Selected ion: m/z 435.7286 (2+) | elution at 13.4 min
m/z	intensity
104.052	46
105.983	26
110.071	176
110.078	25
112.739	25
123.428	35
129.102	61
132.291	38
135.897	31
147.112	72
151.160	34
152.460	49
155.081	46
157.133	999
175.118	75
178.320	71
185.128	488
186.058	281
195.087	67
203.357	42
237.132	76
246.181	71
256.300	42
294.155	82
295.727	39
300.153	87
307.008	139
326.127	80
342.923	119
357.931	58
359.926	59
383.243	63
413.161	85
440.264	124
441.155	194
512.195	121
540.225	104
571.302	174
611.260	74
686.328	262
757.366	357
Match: IADMGHVK
Estimated confidence: 99%
Formula: C37H63N11O11S; Precursor error: -0.3 ppm; Explained intensity: 67%; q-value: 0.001; Neutral mass: 869.443 Da
Labelled peaks: 157.133: a2 | 185.128: b2 | 757.366: y7 | 686.328: y6 | 441.155: int(DMGH) | 110.071: immonium H | 571.302: y5 | 440.264: y4 | 300.153: b3 | 294.155: int(GHV) | 326.127: int(MGH) | 147.112: y1 | 246.181: y2 | 195.087: int(GH) | 383.243: y3 | 129.102: y1-H2O | 104.052: immonium M

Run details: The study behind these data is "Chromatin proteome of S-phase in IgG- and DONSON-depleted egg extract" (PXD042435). Sample from Xenopus laevis. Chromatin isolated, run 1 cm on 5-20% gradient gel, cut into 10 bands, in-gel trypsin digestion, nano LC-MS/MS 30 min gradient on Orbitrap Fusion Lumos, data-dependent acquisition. Experimental condition: material: egg extract replicating chromatin; fraction: band 10. For digestion, trypsin was used. Which instrument? Orbitrap Fusion Lumos.